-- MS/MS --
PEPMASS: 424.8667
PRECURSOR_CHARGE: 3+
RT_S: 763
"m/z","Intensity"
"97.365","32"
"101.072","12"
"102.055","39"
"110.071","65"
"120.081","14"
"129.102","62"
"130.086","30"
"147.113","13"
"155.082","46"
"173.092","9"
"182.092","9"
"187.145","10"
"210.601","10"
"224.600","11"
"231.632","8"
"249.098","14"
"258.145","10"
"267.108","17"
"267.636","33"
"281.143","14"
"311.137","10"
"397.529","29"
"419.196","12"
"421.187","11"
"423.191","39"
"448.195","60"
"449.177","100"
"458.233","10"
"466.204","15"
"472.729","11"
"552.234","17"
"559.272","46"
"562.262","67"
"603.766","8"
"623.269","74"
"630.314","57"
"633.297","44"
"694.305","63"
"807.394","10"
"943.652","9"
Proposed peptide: QAEHIAAEM[Oxidation]EK (confident)
Modifications: oxidation on M9 | Monoisotopic mass: 1271.5816 Da | Precursor mass error: -2.6 ppm | Bonds covered: 7 of 10 | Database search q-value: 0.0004 | Precursor neutral mass: 1271.578 Da | Residues the ladder does not order: Q1-E3, M9-E10
Ions assigned:
| m/z | ion |
|---|---|
| 101.07 | a1 |
| 102.06 | imm. E |
| 110.07 | imm. H |
| 129.10 | y1-H2O |
| 130.09 | y1-NH3 |
| 147.11 | y1 |
| 182.09 | b2-H2O |
| 224.60 | b4-H2O++ |
| 249.10 | internal-EH-H2O |
| 258.15 | y2-H2O |
| 267.11 | internal-EH |
| 281.14 | b5-H2O++ |
| 311.14 | b3-H2O |
| 419.20 | prec-NH3+++ |
| 423.19 | y3 |
| 448.20 | b4-H2O |
| 449.18 | b4-NH3 |
| 466.20 | b4 |
| 472.73 | y8++ |
| 552.23 | y4 |
| 559.27 | y5-CH4SO |
| 562.26 | b5-NH3 |
| 623.27 | y5 |
| 633.30 | b6-NH3 |
| 694.31 | y6 |
| 807.39 | y7 |

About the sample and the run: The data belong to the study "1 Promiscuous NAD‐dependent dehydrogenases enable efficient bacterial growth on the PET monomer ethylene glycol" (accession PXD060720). Organism of origin: Paracoccus denitrificans SD1. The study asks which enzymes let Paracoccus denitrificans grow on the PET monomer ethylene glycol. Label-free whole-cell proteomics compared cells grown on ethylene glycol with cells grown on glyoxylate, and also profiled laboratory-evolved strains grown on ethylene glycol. Enzyme used for proteolysis: trypsin. Which instrument and fragmentation? Orbitrap Exploris 480 and HCD.